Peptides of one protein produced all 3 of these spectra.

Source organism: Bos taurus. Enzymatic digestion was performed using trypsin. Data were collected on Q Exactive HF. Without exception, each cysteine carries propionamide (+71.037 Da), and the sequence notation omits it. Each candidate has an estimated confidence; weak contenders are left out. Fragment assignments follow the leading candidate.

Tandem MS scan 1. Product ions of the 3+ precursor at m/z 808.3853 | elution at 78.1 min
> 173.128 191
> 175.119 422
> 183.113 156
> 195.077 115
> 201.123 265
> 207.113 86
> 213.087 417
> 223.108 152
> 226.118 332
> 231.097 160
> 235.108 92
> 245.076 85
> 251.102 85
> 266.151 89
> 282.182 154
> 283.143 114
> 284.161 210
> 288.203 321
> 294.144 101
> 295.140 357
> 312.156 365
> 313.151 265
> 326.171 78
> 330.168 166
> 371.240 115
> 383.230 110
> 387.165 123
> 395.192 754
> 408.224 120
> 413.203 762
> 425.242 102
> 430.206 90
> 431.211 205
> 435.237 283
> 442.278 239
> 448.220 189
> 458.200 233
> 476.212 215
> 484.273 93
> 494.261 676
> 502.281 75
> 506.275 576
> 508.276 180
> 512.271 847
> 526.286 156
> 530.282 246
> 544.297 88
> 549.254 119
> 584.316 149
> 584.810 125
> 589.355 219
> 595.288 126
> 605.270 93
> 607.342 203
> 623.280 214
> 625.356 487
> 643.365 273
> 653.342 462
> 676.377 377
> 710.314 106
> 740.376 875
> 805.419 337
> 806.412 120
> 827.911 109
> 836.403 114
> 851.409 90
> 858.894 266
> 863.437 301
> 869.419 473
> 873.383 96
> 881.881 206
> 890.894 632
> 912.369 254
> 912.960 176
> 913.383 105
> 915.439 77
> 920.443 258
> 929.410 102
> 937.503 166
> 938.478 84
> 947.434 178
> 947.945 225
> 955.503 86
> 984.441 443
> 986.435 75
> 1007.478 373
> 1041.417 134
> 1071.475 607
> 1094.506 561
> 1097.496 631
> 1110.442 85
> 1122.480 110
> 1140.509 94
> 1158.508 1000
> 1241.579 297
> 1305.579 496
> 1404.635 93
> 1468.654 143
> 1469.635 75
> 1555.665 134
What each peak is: 1158.508 y10+, 740.376 y6+, 512.271 b5-H2O+, 413.203 b4-H2O+, 890.894 y16++, 1071.475 y9+, 506.275 y4+, 1094.506 y10-CH4SO+, 1305.579 y11+, 625.356 b6-H2O+, 869.419 y7+, 653.342 y5+, 984.441 y8+, 175.119 y1+, 213.087 b2-H2O+, 676.377 y6-CH4SO+, 1007.478 y9-CH4SO+, 312.156 b3-H2O+, 805.419 y7-CH4SO+, 226.118 int PGA, 288.203 y2+, 1241.579 y11-CH4SO+, 435.237 y3+, 643.365 b6+, 858.894 y16-CH4SO++, 313.151 int PGAS, 201.123 int TV, 920.443 y8-CH4SO+, 530.282 b5+, 442.278 y4-CH4SO+, 476.212 int PGASY, 623.280 int PGASYF, 431.211 b4+, 173.128 int TV-CO, 947.434 y17++, 330.168 b3+, 937.503 b10-H2O+, 231.097 b2+, 183.113 int TV-H2O, 223.108 int SY-CO, 1555.665 y13+, 371.240 y3-CH4SO+, 1404.635 y12-CH4SO+, 235.108 int FS, 851.409 y7-H2O+, 955.503 b10+, 207.113 int FS-CO, 251.102 int SY, 245.076 int DE, 915.439 y17-CH4SO++
Assignment: ETVTVLPGASYFSSDESFAM[Oxidation]IR
Estimated confidence: near certain, 99%

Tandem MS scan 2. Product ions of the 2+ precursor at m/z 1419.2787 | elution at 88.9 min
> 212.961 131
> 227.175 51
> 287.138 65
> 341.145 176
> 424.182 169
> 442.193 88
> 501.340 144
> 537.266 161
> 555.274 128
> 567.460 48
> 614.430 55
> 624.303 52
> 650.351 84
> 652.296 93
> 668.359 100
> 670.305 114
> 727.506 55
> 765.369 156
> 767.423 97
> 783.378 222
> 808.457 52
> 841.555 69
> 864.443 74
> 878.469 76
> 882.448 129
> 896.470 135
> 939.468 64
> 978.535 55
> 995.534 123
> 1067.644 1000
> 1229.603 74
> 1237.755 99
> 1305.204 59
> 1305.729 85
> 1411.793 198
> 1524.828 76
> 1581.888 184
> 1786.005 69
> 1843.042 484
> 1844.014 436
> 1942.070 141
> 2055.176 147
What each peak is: 1067.644 y10+, 1843.042 y18+, 783.378 b8+, 1411.793 y13+, 1581.888 y15+, 341.145 int PEN, 765.369 b8-H2O+, 2055.176 y20+, 501.340 y5+, 1942.070 y19+, 896.470 b9+, 555.274 int PDGATI, 995.534 b10+, 670.305 b7+, 1237.755 y12+, 652.296 b7-H2O+, 442.193 int PDGAT, 878.469 b9-H2O+, 841.555 y8+, 1786.005 y17+, 1305.204 y26++, 727.506 y7+, 614.430 y6+, 227.175 int IL
Assignment: DIPDGATILVGGFGLCGIPENLIGALLK
Estimated confidence: near certain, 99%

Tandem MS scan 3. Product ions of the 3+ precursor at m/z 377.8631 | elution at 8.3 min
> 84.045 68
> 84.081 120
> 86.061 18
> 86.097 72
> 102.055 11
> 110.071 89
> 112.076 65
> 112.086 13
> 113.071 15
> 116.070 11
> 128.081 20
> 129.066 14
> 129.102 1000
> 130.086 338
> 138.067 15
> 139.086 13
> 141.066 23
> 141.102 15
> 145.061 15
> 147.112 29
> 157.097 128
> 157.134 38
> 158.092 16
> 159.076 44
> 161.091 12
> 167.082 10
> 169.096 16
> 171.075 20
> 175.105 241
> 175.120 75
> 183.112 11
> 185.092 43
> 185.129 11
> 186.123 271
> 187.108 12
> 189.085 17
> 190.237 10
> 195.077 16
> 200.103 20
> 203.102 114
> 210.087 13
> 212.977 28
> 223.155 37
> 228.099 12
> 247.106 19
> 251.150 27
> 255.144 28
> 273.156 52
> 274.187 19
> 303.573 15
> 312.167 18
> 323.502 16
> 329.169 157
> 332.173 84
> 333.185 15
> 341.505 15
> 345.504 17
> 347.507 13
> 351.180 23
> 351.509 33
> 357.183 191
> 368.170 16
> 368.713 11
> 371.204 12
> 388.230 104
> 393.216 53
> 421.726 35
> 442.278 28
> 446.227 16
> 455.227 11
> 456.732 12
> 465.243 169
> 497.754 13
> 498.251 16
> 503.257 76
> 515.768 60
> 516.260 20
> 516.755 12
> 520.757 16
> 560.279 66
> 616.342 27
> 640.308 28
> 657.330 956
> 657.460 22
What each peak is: 657.330 y6+, 175.105 a2+, 465.243 y9++, 329.169 y6++, 84.081 imm(K-NH3), 203.102 b2+, 388.230 y3+, 503.257 y4+, 175.120 y1+, 560.279 y5+, 515.768 y10++, 393.216 y7++, 273.156 int SGK, 185.092 b2-H2O+, 421.726 y8++, 255.144 int SGK-H2O, 640.308 y6-NH3+, 274.187 y2+, 158.092 y1-NH3+, 112.086 imm(R-NH3), 371.204 y3-NH3+, 456.732 y9-NH3++
Assignment: TTSGKPGDNVR
Estimated confidence: near certain, 99%

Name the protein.
Succinyl-CoA:3-ketoacid-coenzyme A transferase (OXCT1, A0A3Q1LIX4).

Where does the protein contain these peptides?
DIPDGATILVGGFGLCGIPENLIGALLK (52-79), TTSGKPGDNVR (292-302), ETVTVLPGASYFSSDESFAMIR (369-390).

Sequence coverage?
Coverage = 61/523 residues = 12%.